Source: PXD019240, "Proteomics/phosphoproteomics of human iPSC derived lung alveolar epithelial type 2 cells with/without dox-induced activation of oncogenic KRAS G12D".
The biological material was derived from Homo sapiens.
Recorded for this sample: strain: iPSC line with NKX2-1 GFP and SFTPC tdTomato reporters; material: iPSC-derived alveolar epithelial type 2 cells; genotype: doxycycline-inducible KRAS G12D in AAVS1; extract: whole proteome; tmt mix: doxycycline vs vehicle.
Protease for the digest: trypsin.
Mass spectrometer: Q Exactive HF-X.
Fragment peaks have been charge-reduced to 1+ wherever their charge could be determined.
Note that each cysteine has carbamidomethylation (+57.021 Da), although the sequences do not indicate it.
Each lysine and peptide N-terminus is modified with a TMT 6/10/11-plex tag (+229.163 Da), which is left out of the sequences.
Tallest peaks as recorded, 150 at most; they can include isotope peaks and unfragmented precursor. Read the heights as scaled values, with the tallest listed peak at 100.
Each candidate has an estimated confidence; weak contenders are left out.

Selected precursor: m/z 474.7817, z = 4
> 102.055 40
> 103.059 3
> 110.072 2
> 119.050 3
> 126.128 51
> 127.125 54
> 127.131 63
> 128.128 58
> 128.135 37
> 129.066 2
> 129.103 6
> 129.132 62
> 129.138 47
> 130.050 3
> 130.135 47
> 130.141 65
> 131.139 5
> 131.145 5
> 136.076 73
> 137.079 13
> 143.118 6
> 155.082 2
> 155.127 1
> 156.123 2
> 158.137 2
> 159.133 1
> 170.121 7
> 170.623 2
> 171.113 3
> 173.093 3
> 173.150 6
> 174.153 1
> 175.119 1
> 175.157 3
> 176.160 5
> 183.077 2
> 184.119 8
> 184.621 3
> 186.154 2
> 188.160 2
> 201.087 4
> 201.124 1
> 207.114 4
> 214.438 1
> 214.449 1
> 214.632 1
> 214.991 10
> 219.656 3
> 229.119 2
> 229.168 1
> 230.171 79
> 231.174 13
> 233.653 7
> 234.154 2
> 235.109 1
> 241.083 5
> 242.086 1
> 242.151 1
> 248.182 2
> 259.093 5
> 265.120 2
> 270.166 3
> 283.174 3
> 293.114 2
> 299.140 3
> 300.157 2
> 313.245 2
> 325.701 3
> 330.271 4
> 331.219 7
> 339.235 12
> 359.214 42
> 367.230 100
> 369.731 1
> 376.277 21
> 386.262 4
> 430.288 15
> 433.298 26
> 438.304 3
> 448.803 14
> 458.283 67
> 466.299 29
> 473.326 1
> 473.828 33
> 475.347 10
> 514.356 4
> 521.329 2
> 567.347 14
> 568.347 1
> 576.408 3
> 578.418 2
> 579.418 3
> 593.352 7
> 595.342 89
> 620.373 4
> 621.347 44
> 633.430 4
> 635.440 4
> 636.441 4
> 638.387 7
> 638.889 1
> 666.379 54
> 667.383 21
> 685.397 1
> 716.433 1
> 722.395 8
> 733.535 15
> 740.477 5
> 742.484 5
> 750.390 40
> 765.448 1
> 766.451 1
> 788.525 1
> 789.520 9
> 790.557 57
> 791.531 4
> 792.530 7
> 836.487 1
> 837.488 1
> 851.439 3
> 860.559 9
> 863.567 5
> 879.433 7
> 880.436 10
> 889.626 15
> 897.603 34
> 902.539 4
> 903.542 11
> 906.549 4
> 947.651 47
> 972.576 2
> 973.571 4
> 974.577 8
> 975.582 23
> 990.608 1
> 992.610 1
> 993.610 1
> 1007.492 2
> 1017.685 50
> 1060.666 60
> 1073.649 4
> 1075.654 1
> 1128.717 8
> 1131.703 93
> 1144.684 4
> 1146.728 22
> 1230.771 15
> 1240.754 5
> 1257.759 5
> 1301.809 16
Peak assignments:
376.277 → y1
433.298 → y2
790.557 → y3
889.626 → y4
1017.685 → y6
1146.728 → y7
638.387 → y8++
359.214 → b1
458.283 → b2
621.347 → b3
750.390 → b4
879.433 → b5
1007.492 → b7
1128.717 → y7-H2O
1257.759 → y8-H2O
331.219 → a1
430.288 → a2
593.352 → a3
722.395 → a4
851.439 → a5
514.356 → int(GVK)
102.055 → immonium E
136.076 → immonium Y
230.171 → intact tag
126.128 → reporter ion
127.125 → reporter ion
127.131 → reporter ion
128.128 → reporter ion
128.135 → reporter ion
129.132 → reporter ion
129.138 → reporter ion
130.135 → reporter ion
130.141 → reporter ion
131.139 → reporter ion
131.145 → reporter ion
103.059 → immonium E iso1
137.079 → immonium Y iso1
231.174 → intact tag iso1
638.889 → y8++ iso1
Interpretation: EVYEEAGVKGK - almost certain
Precursor error: +0.2 ppm; Share of listed intensity explained: 55%; Cleavages seen: 9 of 10; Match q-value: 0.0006; Neutral mass: 1895.098 Da